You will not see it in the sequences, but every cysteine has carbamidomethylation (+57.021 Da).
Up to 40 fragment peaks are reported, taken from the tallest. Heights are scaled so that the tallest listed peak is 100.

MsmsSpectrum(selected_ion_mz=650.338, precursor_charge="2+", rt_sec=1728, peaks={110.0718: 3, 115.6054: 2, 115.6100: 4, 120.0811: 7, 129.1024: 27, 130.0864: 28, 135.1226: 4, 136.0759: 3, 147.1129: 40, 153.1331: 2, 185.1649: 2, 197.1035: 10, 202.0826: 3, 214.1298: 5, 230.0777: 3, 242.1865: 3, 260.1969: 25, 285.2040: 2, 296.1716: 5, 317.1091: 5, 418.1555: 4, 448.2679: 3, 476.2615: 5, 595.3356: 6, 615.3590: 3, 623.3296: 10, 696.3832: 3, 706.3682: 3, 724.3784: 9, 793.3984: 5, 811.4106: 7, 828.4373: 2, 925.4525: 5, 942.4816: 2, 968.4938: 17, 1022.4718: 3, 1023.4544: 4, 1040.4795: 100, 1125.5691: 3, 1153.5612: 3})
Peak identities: [(120.0811, "immonium F"), (129.1024, "y1-H2O"), (130.0864, "y1-NH3"), (136.0759, "immonium Y"), (147.1129, "y1"), (197.1035, "b2-NH3"), (202.0826, "int SN"), (214.1298, "b2"), (230.0777, "int ND"), (242.1865, "y2-H2O"), (260.1969, "y2"), (285.2040, "a3"), (296.1716, "b3-NH3"), (317.1091, "int SND"), (418.1555, "int TSND"), (448.2679, "a4"), (476.2615, "b4"), (595.3356, "a5"), (623.3296, "b5"), (696.3832, "a6"), (706.3682, "b6-H2O"), (724.3784, "b6"), (793.3984, "b7-H2O"), (811.4106, "b7"), (925.4525, "b8"), (1022.4718, "b9-H2O"), (1023.4544, "b9-NH3"), (1040.4795, "b9"), (1125.5691, "a10"), (1153.5612, "b10")]
Best hit: GRVYFTSNDIK - 99%
Intensity explained: 89% | Backbone bonds with an ion: 8 of 10 | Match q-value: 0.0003 | Species: Mus musculus | Observed mass: 1298.661 Da | Order not fixed by the main ion series: G1-R2, V3-Y4

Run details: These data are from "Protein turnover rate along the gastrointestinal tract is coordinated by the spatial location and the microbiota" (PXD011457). Sample origin: Mus musculus. Proteolytic enzyme: trypsin. Ion dissociation was performed by HCD.